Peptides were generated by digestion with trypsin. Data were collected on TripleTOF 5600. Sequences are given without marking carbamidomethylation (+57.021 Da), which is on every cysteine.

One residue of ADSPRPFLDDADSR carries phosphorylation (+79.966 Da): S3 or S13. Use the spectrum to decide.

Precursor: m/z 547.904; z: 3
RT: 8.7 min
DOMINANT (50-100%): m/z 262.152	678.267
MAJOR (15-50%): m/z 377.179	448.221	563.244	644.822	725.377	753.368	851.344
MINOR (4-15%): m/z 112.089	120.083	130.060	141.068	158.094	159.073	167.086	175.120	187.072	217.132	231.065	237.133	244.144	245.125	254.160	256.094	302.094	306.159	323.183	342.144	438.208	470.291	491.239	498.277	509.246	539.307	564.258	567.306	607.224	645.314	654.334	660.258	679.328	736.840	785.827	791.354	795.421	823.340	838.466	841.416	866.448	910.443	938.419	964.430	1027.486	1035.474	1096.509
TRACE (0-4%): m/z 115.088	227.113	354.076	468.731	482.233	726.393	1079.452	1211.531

The modification is located at S3, i.e. ADS[+79.9663]PRPFLDDADSR. y2 at 262.152, y5 at 563.244 and y6 at 678.267 can be matched with the modification on S3, but not with it on S13.

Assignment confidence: secure
Interpreted peaks: Imm-R-17 = 112.09; Imm-F = 120.08; y1-17 = 158.09; y1 = 175.12; b2 = 187.07; y2-18 = 244.14; y2-17 = 245.13; int PR = 254.16; b3-98 = 256.09; y2 = 262.15; b3 = 354.08; y3 = 377.18; y4 = 448.22; b9-98^2+ = 491.24; b5-98 = 509.25; y5 = 563.24; b5 = 607.22; y11^2+ = 644.82; y6-18 = 660.26; y6 = 678.27; y12-98^2+ = 679.33; int PRPFLD = 726.39; y13-98^2+ = 736.84; b7-98 = 753.37; y13^2+ = 785.83; y7 = 791.35; b7 = 851.34; b8-98 = 866.45; y8 = 938.42; b8 = 964.43; y9 = 1035.47; b9 = 1079.45; b10-98 = 1096.51